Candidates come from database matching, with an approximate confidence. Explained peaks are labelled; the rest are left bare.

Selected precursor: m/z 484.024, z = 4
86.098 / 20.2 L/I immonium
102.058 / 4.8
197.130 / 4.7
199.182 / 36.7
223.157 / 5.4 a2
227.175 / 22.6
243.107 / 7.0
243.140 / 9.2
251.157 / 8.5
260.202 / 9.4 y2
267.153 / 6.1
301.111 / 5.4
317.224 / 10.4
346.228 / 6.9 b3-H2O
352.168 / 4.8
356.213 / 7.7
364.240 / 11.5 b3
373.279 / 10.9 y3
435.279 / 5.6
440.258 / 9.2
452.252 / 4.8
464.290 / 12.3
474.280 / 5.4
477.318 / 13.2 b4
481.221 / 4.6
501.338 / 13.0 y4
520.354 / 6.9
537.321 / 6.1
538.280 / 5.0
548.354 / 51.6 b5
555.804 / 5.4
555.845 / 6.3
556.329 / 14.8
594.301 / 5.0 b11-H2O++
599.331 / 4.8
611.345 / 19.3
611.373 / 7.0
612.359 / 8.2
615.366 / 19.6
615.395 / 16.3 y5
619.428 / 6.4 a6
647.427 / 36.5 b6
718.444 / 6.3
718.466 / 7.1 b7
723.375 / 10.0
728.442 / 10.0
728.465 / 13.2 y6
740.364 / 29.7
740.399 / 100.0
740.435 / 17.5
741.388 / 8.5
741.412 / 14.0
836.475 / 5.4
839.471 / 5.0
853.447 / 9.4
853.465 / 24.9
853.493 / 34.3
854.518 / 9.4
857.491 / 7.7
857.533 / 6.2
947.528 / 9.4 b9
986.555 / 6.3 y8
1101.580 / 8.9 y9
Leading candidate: HILLAVANDEELNQLLK (confidence 0.99)
Formula: C86H145N23O27 | Calculated monoisotopic mass: 1932.0680 Da | Precursor neutral mass: 1932.067 Da | Residues whose order the peaks leave open: H1-L3, L16-K17

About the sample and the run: Material from Homo sapiens was analysed. Sample details: material: induced pluripotent stem cells; strain: 32R1-P32. The protease here was trypsin. Instrument for these spectra: TripleTOF 5600.